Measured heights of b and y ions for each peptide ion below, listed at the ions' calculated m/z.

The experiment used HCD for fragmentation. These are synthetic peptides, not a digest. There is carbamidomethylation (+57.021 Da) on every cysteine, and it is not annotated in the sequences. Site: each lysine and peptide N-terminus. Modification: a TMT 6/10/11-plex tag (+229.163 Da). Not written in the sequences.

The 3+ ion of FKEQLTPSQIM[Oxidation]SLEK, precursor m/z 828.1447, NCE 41
367.752,6 = b2^2
376.276,61 = y1
377.239,9 = b1
432.273,41 = b3^2
496.302,100 = b4^2
505.318,49 = y2
552.845,53 = b5^2
603.368,57 = b6^2
618.402,27 = y3
651.895,3 = b7^2
695.411,16 = b8^2
705.434,46 = y4
734.497,10 = b2
759.440,12 = b9^2
815.982,2 = b10^2
852.470,6 = y5
863.539,16 = b3
965.554,2 = y6
991.598,24 = b4
1104.682,14 = b5
1205.729,12 = b6
1389.814,1 = b8
1517.873,1 = b9

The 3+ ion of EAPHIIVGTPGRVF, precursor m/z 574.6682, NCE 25
166.086,1 = y1
288.169,1 = y5^2
332.684,69 = b4^2
389.226,79 = b5^2
430.250,2 = b2
445.768,61 = b6^2
495.303,33 = b7^2
523.813,10 = b8^2
527.303,2 = b3
529.821,1 = y10^2
575.330,100 = y5
664.362,14 = b4
676.378,7 = y6
733.399,36 = y7
777.446,2 = b5
832.468,31 = y8
945.552,22 = y9
1058.636,2 = y10

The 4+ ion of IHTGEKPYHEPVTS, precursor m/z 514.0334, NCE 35
106.050,24 = y1
207.098,52 = y2
240.660,26 = b2^2
291.184,14 = b3^2
319.695,6 = b4^2
343.254,39 = b1
375.566,34 = b6^3
384.216,11 = b5^2
403.219,12 = y4
407.917,16 = b7^3
462.271,41 = b8^3
480.313,38 = b2
507.957,61 = b9^3
550.972,91 = b10^3
562.845,100 = b6^2
581.361,3 = b3
583.323,58 = b11^3
611.371,11 = b7^2
616.345,7 = b12^3
692.903,87 = b8^2
761.433,21 = b9^2
767.425,12 = b5
825.954,24 = b10^2